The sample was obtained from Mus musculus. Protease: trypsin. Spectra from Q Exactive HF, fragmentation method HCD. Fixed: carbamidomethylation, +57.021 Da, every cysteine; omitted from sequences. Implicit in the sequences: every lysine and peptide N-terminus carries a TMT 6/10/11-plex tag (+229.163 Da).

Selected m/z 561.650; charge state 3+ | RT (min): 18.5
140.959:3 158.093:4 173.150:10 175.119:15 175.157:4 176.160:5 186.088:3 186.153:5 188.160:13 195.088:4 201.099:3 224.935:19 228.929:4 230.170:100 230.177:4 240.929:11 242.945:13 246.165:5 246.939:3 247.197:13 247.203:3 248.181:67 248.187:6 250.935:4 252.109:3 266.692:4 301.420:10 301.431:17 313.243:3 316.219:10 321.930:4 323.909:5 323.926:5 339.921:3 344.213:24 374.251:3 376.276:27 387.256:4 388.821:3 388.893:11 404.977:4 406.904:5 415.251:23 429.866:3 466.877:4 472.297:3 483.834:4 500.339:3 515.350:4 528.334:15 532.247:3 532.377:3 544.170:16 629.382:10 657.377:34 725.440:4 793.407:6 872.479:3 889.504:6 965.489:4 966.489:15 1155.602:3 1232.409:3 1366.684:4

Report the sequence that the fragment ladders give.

Converting the precursor at m/z 561.650 (3+) to neutral mass gives 1681.928 Da.

y series (read from the C-terminus; start 19.018, water plus a proton):
y1 376.276: +357.258 = K(+229.16)
y2 532.377: +156.101 = R
y 889.504: +357.127 = an unread stretch
y 1155.602: +266.098 = a gap that fits E + H (order open)
Subtracting the last y ion from MH+: 527.33 = an unread stretch

From a start of one proton (1.007), the b ions read from the N-terminal end:
b1 344.213: +343.206 = N with the terminal +229.16
b2 415.251: +71.038 = A
b3 528.334: +113.083 = L/I
b4 657.377: +129.043 = E

Given the precursor mass, the b ion at 657.377 and the y ion at 889.504 break bonds that are 137.06 apart: H

Putting the steps together: NALEH(357.127 Da)RK. This is not a full sequence. L is written for L/I.

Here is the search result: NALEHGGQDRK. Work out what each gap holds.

Gap 357.127 -> GGQD (357.128)
Total: 1681.927 Da calculated, 1681.928 Da from the precursor.

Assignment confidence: high
Peak labels:
tag ion	230.17
internal HGG	252.11
y2++	266.69
a1+	316.22
b1+	344.21
y1+	376.28
a2+	387.26
b2+	415.25
a3+	500.34
y2-NH3+	515.35
b3+	528.33
y2+	532.38
a4+	629.38
b4+	657.38
y6-NH3+	872.48
y6+	889.50
y8+	1155.60